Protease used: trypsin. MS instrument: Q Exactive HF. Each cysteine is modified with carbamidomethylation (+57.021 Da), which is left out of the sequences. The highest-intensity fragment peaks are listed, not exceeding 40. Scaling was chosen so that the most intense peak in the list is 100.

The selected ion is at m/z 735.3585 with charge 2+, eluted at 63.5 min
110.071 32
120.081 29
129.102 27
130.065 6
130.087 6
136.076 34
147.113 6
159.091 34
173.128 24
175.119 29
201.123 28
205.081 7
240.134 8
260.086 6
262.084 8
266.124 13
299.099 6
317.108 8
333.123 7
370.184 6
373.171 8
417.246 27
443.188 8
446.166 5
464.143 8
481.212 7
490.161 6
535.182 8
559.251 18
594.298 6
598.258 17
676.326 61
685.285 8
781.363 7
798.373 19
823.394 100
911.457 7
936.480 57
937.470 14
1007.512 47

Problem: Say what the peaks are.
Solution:
* 205.081 = y2 +AD
* 598.258 = y5 +HQQ
* 685.285 = y6 +S
* 798.373 = y7 +L
* 911.457 = y8 +I
* 201.123 = b2 +IS
* 373.171 = b4 +GD
* 559.251 = b5 +W
* 443.188 = y4-H2O
* 240.134 = b3-H2O
* 173.128 = a2
* 260.086 = int(SGD)
* 446.166 = int(SGDW)
* 481.212 = int(SHQQ)
* 110.071 = H immonium
* 159.091 = W immonium

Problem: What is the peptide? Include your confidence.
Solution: {"ISGDWILSHQQAD": "very high"}

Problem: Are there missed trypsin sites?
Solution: Missed cleavages: none.

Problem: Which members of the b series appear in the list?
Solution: b2, b4 and b5.